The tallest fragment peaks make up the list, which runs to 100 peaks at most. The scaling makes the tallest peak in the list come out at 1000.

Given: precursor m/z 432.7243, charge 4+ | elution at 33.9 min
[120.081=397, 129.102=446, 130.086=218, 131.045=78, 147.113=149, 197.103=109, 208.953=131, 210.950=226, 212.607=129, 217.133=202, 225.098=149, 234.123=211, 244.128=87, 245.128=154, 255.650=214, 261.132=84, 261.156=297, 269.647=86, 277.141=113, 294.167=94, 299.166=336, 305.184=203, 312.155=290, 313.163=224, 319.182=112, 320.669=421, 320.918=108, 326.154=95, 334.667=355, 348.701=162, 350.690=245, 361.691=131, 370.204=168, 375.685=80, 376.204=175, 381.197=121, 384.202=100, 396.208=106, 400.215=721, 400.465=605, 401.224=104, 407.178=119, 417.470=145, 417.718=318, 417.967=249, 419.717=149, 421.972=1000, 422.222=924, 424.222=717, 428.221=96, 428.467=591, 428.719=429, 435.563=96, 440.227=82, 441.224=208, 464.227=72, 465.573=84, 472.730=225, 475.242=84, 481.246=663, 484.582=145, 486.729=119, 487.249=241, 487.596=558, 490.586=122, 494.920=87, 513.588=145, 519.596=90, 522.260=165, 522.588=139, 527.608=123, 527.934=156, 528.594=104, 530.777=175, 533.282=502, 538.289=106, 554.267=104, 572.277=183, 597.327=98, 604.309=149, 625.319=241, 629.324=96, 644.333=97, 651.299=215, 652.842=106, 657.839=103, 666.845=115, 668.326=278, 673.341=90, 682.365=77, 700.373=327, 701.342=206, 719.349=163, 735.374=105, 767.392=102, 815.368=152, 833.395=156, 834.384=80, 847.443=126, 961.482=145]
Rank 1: [Carbamyl]-SHRPFVNFGRPEGGK [99%]
Elemental formula: C76H114N26O21
Calculated monoisotopic mass: 1726.8652 Da
Explained intensity: 54%
Cleavages seen: 11 of 14
From protein: RNA-binding protein 12B (RBM12B, Q8IXT5)
Organism: Homo sapiens
Identified fragments: 120.081 -> Imm-F, 129.102 -> y1-H2O, 130.086 -> y1-NH3, 131.045 -> b1, 147.113 -> y1, 212.607 -> b3++, 217.133 -> internal PF-CO, 244.128 -> y5++, 245.128 -> internal PF, 261.132 -> b4++, 261.156 -> y3, 294.167 -> internal HR, 326.154 -> b5-NH3++, 334.667 -> b5++, 350.690 -> y7++, 375.685 -> b6-NH3++, 384.202 -> b6++, 396.208 -> a3, 400.215 -> y14++++, 400.465 -> y14++++ iso1, 407.178 -> b3-NH3, 424.222 -> y8++, 428.221 -> prec-H2O++++, 428.467 -> prec-NH3++++, 428.719 -> prec-NH3++++ iso1, 435.563 -> y12+++, 440.227 -> internal GRPE, 441.224 -> b7++, 472.730 -> y9-NH3++, 475.242 -> internal NFGR, 481.246 -> y9++, 487.249 -> y5, 487.596 -> y13+++, 522.260 -> y10-NH3++, 527.934 -> b14+++, 530.777 -> y10++, 533.282 -> y14+++, 538.289 -> internal HRPF, 604.309 -> y11++, 644.333 -> y12-NH3++, 651.299 -> b5-NH3, 652.842 -> y12++, 668.326 -> b5, 682.365 -> y7-H2O, 700.373 -> y7, 767.392 -> b6, 847.443 -> y8, 961.482 -> y9

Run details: Material from Homo sapiens was analysed. Digestion protease: trypsin. Spectra were acquired by HCD fragmentation.